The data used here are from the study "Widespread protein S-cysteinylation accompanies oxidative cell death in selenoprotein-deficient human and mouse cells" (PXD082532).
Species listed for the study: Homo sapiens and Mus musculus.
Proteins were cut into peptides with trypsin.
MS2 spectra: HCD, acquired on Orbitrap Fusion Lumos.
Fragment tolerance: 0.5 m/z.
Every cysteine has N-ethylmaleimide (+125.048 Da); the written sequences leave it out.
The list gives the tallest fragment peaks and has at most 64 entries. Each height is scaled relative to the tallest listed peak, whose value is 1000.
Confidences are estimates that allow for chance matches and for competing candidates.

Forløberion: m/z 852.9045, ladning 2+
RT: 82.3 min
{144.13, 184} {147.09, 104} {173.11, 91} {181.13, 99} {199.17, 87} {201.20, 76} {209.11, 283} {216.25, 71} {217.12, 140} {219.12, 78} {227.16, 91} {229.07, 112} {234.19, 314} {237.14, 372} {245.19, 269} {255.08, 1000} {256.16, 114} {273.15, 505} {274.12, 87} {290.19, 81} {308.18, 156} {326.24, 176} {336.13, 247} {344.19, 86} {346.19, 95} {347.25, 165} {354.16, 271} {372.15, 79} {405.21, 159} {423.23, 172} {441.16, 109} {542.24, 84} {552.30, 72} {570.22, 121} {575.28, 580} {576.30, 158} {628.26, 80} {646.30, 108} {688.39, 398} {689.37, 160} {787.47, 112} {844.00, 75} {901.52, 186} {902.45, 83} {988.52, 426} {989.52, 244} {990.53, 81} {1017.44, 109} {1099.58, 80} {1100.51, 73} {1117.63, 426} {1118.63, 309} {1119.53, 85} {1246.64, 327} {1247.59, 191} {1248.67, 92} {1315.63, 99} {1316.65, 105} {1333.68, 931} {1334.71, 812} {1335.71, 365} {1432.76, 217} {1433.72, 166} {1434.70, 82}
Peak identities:
147.09,y1+ +K
234.19,y2+ +S
347.25,y3+ +L
575.28,y4+ +C
688.39,y5+ +L
787.47,y6+ +V
901.52,y7+ +N
988.52,y8+ +S
1117.63,y9+ +E
1246.64,y10+ +E
1333.68,y11+ +S
1432.76,y12+ +V
273.15,b2+ +[+42.0106]-ET
372.15,b3+ +V
1017.44,b9+
216.25,y2-H2O+
217.12,y2-NH3+
1099.58,y9-H2O+
1315.63,y11-H2O+
1316.65,y11-NH3+
255.08,b2-H2O+
354.16,b3-H2O+
441.16,b4-H2O+
570.22,b5-H2O+
144.13,a1+
245.19,a2+
344.19,a3+
844.00,parent-H2O++
576.30,y4+ isotope
902.45,y7+ isotope
989.52,y8+ isotope
1118.63,y9+ isotope
1247.59,y10+ isotope
1334.71,y11+ isotope
1433.72,y12+ isotope
Best match: [+42.0106]-ETVSEESNVLCLSK - strong
Chemical formula: C71H117N17O29S; Theoretical neutral mass: 1703.7924 Da; Precursor error: +1.2 ppm; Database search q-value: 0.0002; Stretches of unproven order: E1-T2